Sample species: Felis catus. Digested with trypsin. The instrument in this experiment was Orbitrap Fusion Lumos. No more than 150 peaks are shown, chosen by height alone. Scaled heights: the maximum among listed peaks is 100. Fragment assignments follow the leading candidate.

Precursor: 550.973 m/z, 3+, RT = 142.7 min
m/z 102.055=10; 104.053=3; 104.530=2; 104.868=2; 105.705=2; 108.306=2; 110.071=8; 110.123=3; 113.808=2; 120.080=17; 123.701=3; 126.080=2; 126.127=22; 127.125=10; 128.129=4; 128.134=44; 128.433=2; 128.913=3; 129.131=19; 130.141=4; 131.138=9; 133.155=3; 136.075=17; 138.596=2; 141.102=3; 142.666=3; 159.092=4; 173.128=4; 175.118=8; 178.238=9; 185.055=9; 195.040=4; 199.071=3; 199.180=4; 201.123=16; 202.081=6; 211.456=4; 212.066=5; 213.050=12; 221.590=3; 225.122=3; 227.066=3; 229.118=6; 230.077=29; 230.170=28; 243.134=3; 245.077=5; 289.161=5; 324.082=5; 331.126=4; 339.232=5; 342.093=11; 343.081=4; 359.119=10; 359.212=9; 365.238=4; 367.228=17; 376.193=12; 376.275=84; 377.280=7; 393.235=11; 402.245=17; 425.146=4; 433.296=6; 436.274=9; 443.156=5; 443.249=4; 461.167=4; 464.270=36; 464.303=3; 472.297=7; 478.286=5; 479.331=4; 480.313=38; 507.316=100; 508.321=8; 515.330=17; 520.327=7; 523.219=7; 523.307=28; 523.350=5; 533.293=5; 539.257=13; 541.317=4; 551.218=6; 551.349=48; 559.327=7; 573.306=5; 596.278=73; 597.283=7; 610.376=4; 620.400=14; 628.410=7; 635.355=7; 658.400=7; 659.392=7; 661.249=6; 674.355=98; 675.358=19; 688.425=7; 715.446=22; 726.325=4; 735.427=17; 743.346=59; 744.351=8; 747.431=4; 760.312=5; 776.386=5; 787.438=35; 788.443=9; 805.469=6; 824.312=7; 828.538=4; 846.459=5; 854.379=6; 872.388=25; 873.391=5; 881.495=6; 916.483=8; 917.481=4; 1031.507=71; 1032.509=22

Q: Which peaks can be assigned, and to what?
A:
- 376.28: y_1 +K(tmt)
- 507.32: y_2 +M
- 620.40: y_3 +L
- 735.43: y_4 +D
- 359.21: b_1 +(tmt)-E
- 472.30: b_2 +L
- 559.33: b_3 +S
- 674.36: b_4 +D
- 787.44: b_5 +L
- 916.48: b_6 +E
- 1031.51: b_7 +D
- 846.46: y_5-18
- 541.32: b_3-18
- 102.06: Imm-E
- 104.05: Imm-M
- 230.17: tag ion
- 126.13: tag reporter
- 127.13: tag reporter
- 128.13: tag reporter
- 128.13: tag reporter
- 129.13: tag reporter
- 130.14: tag reporter
- 131.14: tag reporter
- 377.28: y_1 iso1
- 508.32: y_2 iso1
- 675.36: b_4 iso1
- 788.44: b_5 iso1
- 917.48: b_6 iso1
- 1032.51: b_7 iso1

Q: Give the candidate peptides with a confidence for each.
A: (tmt)-ELSDLEDLMK(tmt) (0.99)

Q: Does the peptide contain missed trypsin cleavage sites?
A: It has none.

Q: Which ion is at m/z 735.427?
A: The ion at m/z 735.427 is y_4, corresponding to the last 4 residues (DLMK), charge 1+.